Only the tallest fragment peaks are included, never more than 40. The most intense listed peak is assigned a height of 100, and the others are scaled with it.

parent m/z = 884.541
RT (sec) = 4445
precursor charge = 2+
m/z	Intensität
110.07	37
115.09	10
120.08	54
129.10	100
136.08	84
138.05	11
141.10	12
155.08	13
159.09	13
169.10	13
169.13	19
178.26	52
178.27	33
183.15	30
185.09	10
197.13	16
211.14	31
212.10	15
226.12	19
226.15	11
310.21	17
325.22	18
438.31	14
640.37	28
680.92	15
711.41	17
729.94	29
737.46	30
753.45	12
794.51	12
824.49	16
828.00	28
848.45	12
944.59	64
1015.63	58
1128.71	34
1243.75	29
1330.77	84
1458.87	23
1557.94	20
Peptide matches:
#1 IPVKSDIAPVARLLIY (99%)
Matched intensity: 63% | Bond coverage: 10 of 15 | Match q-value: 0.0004 | Protein: Alpha-2-macroglobulin (A2M, P01023) | Position in protein: 528-543 | Neutral mass: 1767.067 Da | Residues whose order the peaks leave open: P9-L13, I15-Y16
Peaks accounted for:
y12	1330.77
imm Y	136.08
y8	944.59
y9	1015.63
y10	1128.71
b2	211.14
b14^2+	737.46
a2	183.15
y13^2+	729.94
y11	1243.75
y15^2+	828.00
b6	640.37
y13	1458.87
y14	1557.94
PV-28 internal	169.13
PVK internal	325.22
b3	310.21
b8	824.49
PV internal	197.13
b13^2+	680.92
b4	438.31
AP internal	169.10
AP-28 internal	141.10
b7	753.45

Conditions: In terms of species, the sample is from Homo sapiens. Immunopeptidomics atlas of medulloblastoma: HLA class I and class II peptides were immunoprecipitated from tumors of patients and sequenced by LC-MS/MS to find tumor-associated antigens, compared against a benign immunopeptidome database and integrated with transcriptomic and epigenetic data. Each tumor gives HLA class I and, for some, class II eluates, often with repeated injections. These peptides were analyzed without prior protease digestion. Recorded with HCD fragmentation (instrument: Orbitrap Fusion Lumos).